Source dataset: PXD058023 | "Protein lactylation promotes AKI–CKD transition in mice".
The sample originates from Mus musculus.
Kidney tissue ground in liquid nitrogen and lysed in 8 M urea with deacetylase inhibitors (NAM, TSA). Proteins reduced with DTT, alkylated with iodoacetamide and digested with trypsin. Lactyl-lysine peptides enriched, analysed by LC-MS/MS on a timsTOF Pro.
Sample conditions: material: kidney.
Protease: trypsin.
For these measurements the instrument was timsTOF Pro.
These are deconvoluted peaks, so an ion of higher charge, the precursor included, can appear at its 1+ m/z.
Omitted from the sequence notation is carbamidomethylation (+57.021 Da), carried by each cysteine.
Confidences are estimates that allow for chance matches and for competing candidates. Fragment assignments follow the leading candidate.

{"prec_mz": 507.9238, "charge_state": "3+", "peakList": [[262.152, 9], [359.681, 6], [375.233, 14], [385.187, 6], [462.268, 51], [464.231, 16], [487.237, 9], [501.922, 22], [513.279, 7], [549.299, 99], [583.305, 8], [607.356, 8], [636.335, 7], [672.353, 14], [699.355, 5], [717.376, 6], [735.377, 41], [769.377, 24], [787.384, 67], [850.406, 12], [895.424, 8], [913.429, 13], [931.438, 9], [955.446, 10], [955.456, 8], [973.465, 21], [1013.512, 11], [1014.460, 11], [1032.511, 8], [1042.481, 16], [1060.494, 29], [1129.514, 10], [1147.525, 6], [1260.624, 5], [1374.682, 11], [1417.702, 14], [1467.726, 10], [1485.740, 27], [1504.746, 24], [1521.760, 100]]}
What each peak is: 262.15 y2 +SR, 375.23 y3 +L, 462.27 y4 +S, 549.30 y5 +S, 735.38 y6 +W, 850.41 y7 +D, 672.35 b5, 787.38 b6 +D, 973.47 b7 +W, 487.24 b7^2, 1060.49 b8 +S, 1147.53 b9 +S, 1260.62 b10 +L, 717.38 y6-18, 359.68 y6-17^2, 583.31 b4-18, 769.38 b6-18, 385.19 b6-18^2, 955.46 b7-18, 1042.48 b8-18, 1129.51 b9-18, 501.92 parent-18^3, 1521.76 parent
Peptide: EKEK[hydroxyisobutyryl]ADWSSLSR
Reliability: 45%
Alternatives: EK[hydroxyisobutyryl]EKADWSSLSR 40%
Measured neutral mass: 1520.750 Da